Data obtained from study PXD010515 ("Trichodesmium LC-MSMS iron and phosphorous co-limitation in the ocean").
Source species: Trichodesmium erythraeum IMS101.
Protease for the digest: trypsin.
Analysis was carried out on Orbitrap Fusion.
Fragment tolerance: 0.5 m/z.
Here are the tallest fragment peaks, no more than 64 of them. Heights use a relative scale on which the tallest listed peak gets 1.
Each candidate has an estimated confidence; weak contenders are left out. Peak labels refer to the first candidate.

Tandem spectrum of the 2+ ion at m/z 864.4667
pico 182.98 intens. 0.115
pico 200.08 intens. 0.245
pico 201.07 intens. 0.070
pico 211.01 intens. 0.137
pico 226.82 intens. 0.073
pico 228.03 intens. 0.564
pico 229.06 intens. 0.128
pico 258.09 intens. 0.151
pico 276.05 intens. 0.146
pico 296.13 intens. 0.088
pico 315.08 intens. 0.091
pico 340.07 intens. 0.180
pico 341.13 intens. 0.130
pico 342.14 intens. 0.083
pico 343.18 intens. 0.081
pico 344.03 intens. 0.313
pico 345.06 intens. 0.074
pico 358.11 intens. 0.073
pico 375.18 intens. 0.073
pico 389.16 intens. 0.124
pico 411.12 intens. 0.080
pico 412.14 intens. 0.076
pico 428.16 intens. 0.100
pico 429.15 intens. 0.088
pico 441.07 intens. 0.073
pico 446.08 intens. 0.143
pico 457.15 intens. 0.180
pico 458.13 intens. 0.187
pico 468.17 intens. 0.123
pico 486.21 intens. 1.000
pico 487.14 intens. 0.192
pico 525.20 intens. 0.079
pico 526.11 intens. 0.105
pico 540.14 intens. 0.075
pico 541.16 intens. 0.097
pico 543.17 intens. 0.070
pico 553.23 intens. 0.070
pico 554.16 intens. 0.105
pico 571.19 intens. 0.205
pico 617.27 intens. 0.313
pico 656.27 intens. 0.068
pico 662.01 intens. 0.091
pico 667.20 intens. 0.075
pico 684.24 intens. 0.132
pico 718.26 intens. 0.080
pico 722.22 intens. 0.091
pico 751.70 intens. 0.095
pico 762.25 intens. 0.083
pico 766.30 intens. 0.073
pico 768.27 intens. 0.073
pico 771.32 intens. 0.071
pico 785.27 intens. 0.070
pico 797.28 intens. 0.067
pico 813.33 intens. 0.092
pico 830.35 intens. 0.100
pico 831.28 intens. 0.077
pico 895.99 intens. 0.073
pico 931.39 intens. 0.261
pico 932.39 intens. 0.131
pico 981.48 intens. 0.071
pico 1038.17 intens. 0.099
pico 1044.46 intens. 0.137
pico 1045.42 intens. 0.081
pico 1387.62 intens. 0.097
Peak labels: y2 = 276.05, y3 = 389.16, y4 = 486.21, y5 = 617.27, y7 = 830.35, y8 = 931.39, y9 = 1044.46, y12 = 1387.62, b2 = 228.03, b3 = 341.13, b5 = 571.19, b6 = 684.24, b7 = 797.28, y2-H2O = 258.09, y4-H2O = 468.17, y7-NH3 = 813.33, y8-H2O++ = 457.15, b2-NH3 = 211.01, b5-H2O = 553.23, b5-NH3 = 554.16, b6-NH3 = 667.20, a2 = 200.08, a4 = 428.16, a5 = 543.17, a6 = 656.27, y4 isotope = 487.14, y8 isotope = 932.39, y9 isotope = 1045.42
Shortlist:
1. INIDDLITNVMPLEK [99%]
Calculated mass: 1726.9175 Da
Matched intensity: 59%
Backbone bonds with an ion: 10 of 14
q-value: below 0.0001
Protein's organism: Trichodesmium erythraeum
Observed mass: 1726.919 Da
Order taken from the database: I1-N2, N9-V10, E14-K15